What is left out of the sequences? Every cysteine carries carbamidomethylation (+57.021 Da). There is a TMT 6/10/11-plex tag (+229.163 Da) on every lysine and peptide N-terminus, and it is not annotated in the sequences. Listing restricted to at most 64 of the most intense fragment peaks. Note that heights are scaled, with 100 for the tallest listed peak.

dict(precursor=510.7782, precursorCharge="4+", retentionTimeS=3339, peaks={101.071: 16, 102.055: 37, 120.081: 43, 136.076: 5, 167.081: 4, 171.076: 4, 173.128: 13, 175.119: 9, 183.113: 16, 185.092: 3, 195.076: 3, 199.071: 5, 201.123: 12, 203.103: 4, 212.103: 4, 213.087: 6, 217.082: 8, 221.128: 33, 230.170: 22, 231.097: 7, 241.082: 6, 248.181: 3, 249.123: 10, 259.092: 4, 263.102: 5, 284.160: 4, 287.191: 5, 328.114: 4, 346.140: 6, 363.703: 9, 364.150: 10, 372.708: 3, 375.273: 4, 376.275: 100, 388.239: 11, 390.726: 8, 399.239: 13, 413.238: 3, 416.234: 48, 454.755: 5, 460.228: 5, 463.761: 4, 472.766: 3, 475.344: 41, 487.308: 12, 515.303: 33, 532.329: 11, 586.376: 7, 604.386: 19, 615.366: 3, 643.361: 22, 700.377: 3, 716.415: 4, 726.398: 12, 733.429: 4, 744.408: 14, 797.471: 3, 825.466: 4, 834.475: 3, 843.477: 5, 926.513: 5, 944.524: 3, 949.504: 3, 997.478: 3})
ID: GEVQTVTFDTEEVK (99%)
Modified residues: only the fixed ones
Molecular formula: C84[13C]8H148N18[15N]2O31
Precursor mass error: +0.4 ppm
Intensity explained: 84%
Bond coverage: 13 of 13
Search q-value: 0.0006
Species: Homo sapiens
Measured neutral mass: 2039.084 Da
Peak assignments: Imm-Q 101.071, Imm-E 102.055, Imm-F 120.081, int. TV-CO 173.128, int. TV-H2O 183.113, int. DT-H2O 199.071, int. TV 201.123, int. TE-CO 203.103, int. TE-H2O 213.087, int. DT 217.082, int. TF-CO 221.128, intact tag 230.170, int. TE 231.097, int. EE-H2O 241.082, int. TF 249.123, int. EE 259.092, int. FD 263.102, b1 287.191, int. TFD-H2O 346.140, int. TFD 364.150, y1 376.275, a2 388.239, b2 416.234, y2 475.344, a3 487.308, b3 515.303, y3-H2O 586.376, y3 604.386, a4 615.366, b4 643.361, a5 716.415, b5-H2O 726.398, y4 733.429, b5 744.408, b6-H2O 825.466, y5 834.475, b6 843.477, b7-H2O 926.513, b7 944.524, y6 949.504

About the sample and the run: In terms of species, the sample is from Homo sapiens. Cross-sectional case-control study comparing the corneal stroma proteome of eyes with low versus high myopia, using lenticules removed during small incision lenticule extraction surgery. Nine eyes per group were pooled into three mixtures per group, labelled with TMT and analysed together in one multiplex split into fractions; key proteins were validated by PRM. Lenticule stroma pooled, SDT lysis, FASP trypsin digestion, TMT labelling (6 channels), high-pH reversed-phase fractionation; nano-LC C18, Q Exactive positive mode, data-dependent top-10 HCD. Conditions of this sample: run type: fraction series; material: corneal stroma tissue (surgical lenticule); clinical group: myopia; tmt channels: low myopia (3 pools) and high myopia (3 pools); fraction: fraction 2. Digest: trypsin. Recorded with HCD fragmentation (instrument: Q Exactive).